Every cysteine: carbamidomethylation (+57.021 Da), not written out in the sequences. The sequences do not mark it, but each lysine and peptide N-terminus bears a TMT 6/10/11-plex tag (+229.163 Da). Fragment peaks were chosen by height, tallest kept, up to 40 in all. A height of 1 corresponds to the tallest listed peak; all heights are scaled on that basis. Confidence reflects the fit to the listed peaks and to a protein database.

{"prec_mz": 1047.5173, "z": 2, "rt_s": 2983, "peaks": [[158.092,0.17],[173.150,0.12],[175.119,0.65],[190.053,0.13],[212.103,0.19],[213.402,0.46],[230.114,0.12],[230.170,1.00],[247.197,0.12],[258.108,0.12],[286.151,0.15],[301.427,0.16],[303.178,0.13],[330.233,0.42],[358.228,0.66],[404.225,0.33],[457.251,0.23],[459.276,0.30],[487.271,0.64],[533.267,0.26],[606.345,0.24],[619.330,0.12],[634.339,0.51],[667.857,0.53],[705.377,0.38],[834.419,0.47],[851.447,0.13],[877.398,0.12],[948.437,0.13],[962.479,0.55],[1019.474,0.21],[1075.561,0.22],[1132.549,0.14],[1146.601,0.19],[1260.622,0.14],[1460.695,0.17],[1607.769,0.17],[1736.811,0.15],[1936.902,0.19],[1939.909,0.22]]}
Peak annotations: 175.12 -> y1 +R | 303.18 -> y2 +Q | 404.23 -> y3 +T | 533.27 -> y4 +E | 877.40 -> y7 +SQE | 948.44 -> y8 +A | 1019.47 -> y9 +A | 1132.55 -> y10 +L | 1260.62 -> y11 +Q | 1460.70 -> y13 +AE | 1607.77 -> y14 +F | 1736.81 -> y15 +E | 358.23 -> b1 +Q | 487.27 -> b2 +E | 634.34 -> b3 +F | 705.38 -> b4 +A | 834.42 -> b5 +E | 962.48 -> b6 +Q | 1075.56 -> b7 +L | 1146.60 -> b8 +A | 158.09 -> y1-NH3 | 286.15 -> y2-NH3 | 330.23 -> a1 | 459.28 -> a2 | 606.35 -> a3 | 212.10 -> internal TQ-H2O | 230.11 -> internal TQ | 258.11 -> internal EQ | 230.17 -> whole tag
Top hit: QEFAEQLAASQEETQR (high)
Mods: only the fixed ones
Calculated monoisotopic mass: 2093.0228 Da
Precursor error: -1.3 ppm
Intensity explained: 79%
Bond coverage: 13 of 15
Protein match: Centrosomal protein of 131 kDa (Cep131, Q62036)
Taxon: Mus musculus
Order not fixed by the main ion series: S10-E12

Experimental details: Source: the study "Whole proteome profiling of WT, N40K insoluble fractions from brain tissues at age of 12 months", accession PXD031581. The sample under study is from Mus musculus. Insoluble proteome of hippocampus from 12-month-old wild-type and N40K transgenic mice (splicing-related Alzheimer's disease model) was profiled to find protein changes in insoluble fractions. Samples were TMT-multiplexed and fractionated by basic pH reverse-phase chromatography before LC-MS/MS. Sample conditions: run type: fraction series; material: hippocampus; time: 12 months of age; extract: RIPA-insoluble fraction (8 M urea, 2% SDS); tmt mix: wild type and N40K transgenic; fraction: 30. Proteolysis was carried out with trypsin. The fragmentation method was HCD, and the measurements were made on Q Exactive HF.